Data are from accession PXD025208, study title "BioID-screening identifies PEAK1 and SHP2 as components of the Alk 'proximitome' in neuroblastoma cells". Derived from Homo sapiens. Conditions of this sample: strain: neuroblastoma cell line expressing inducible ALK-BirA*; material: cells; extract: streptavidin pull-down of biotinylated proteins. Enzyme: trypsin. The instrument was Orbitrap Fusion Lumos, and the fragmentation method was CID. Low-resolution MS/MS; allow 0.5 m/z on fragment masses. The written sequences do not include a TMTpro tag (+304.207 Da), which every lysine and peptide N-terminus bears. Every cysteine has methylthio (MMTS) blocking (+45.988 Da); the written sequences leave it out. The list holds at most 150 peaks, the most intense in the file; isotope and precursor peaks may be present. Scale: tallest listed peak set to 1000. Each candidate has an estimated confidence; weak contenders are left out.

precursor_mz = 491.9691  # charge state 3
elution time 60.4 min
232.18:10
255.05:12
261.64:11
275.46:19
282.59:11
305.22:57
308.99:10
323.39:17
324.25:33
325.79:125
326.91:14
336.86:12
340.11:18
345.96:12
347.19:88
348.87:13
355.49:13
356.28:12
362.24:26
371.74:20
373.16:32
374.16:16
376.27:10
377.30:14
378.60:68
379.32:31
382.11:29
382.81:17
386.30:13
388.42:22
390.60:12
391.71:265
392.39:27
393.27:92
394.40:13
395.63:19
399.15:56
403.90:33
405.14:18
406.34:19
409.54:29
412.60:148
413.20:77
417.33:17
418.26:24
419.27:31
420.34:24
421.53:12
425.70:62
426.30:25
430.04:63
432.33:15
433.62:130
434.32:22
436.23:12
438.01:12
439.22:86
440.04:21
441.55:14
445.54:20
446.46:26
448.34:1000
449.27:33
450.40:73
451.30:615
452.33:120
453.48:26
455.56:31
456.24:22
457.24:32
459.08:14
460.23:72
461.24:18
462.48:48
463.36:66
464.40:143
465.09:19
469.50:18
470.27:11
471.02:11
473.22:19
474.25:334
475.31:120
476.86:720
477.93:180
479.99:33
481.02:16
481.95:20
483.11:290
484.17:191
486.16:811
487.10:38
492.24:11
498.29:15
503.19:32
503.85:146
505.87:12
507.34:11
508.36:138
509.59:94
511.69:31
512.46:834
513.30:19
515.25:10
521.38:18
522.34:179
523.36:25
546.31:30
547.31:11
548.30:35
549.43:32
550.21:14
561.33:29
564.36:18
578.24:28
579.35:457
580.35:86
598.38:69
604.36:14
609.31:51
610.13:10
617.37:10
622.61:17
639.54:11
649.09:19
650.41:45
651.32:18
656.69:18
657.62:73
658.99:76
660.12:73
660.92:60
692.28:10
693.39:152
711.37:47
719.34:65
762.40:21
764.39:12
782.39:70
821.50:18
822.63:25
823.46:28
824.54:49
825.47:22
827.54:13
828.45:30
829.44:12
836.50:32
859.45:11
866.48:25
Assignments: [(448.34, "b6(2+)"), (512.46, "b8(2+)"), (486.16, "parent-H2O(3+)"), (476.86, "b7(2+)"), (451.30, "y1"), (579.35, "y3"), (522.34, "y2"), (693.39, "b4-H2O"), (412.60, "b5(2+)"), (325.79, "y4(2+)"), (452.33, "y1+i"), (347.19, "b4-H2O(2+)"), (439.22, "b6-H2O(2+)"), (580.35, "y3+i"), (824.54, "b5"), (711.37, "b4"), (650.41, "y4"), (523.36, "y2+i"), (825.47, "b5+i"), (651.32, "y4+i")]
Plausible peptides:
#1 TSAFIAGAK 99%
Mods: only the fixed ones | Chemical formula: C55[13C]14H114N12[15N]4O18 | Calculated monoisotopic mass: 1472.8848 Da | Explained intensity: 52% | Backbone bonds with an ion: 5 of 8 | Protein match: Activating signal cointegrator 1 complex subunit 3 (ASCC3, Q8N3C0) | Position in protein: 415-423